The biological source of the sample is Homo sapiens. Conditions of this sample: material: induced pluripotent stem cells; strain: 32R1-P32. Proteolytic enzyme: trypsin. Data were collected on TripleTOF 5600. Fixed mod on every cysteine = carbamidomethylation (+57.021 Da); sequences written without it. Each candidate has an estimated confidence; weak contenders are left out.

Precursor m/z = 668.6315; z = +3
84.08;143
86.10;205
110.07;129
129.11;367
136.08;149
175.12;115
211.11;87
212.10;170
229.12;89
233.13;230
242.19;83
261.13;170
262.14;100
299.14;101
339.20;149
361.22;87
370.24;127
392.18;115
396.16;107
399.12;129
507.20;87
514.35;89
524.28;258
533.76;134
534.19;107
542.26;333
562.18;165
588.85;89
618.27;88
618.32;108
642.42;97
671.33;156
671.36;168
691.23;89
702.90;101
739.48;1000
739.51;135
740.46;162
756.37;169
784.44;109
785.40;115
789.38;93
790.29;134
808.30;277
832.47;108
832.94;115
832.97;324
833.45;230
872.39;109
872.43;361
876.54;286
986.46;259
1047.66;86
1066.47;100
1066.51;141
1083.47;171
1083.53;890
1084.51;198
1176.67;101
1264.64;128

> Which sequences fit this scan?
EGDDYEVIPNSNFYVSR
Estimated probability: 99%

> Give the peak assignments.
175.12 (y1) | 361.22 (y3) | 524.28 (y4) | 671.36 (y5) | 785.40 (y6) | 872.43 (y7) | 986.46 (y8) | 1083.53 (y9) | 542.26 (y9 2+) | 808.30 (b7) | 1066.51 (y9-NH3) | 533.76 (y9-NH3 2+) | 399.12 (b4-H2O) | 562.18 (b5-H2O) | 691.23 (b6-H2O) | 790.29 (b7-H2O) | 392.18 (YEV internal) | 86.10 (L/I immonium) | 136.08 (Y immonium)

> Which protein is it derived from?
Structural maintenance of chromosomes protein 4 (SMC4, Q9NTJ3), residues 171 to 187.

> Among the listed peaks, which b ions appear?
b7.

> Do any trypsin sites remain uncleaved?
There are none.